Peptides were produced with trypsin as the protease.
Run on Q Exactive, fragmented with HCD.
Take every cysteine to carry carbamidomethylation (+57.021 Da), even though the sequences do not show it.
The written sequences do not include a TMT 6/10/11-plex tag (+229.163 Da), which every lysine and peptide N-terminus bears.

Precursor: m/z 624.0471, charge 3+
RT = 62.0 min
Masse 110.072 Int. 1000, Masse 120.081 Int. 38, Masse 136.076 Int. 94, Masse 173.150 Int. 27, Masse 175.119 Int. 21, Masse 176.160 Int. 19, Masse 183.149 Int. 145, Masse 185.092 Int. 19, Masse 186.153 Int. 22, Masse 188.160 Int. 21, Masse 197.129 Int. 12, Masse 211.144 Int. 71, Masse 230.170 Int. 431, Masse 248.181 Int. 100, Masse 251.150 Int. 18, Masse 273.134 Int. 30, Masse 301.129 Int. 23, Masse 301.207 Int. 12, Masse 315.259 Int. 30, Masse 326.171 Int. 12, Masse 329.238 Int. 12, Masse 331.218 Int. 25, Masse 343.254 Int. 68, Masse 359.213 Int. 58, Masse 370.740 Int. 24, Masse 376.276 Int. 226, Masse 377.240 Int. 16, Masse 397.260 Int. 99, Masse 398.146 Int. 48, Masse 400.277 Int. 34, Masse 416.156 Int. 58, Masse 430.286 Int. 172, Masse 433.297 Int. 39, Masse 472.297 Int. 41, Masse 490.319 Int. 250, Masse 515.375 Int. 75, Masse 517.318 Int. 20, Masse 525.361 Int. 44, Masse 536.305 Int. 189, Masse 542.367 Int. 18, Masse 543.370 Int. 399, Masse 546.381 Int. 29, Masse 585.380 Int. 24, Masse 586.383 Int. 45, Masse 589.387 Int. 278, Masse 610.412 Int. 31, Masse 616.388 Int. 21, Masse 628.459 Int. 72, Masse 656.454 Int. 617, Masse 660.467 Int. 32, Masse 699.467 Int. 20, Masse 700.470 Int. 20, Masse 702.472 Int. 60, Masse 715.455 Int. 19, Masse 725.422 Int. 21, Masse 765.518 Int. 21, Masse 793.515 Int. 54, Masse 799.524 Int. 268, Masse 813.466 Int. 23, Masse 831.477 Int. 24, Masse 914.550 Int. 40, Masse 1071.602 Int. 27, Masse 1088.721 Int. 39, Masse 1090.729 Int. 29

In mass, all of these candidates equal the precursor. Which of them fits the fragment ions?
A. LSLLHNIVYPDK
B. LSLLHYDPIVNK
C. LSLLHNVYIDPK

Final answer: B, LSLLHYDPIVNK.

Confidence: 99%
What each peak is: 110.072 = imm H; 136.076 = imm Y; 183.149 = int. PI-CO; 211.144 = int. PI; 230.170 = tag ion; 251.150 = int. LH; 273.134 = int. HY-CO; 301.129 = int. HY; 315.259 = a1; 326.171 = int. DPI; 343.254 = b1; 376.276 = y1; 397.260 = b5^2+; 416.156 = int. HYD; 430.286 = b2; 490.319 = y2; 515.375 = a3; 525.361 = b3-H2O; 536.305 = b7^2+; 543.370 = b3; 589.387 = y3; 628.459 = a4; 656.454 = b4; 702.472 = y4; 765.518 = a5; 793.515 = b5; 799.524 = y5; 914.550 = y6; 1071.602 = b7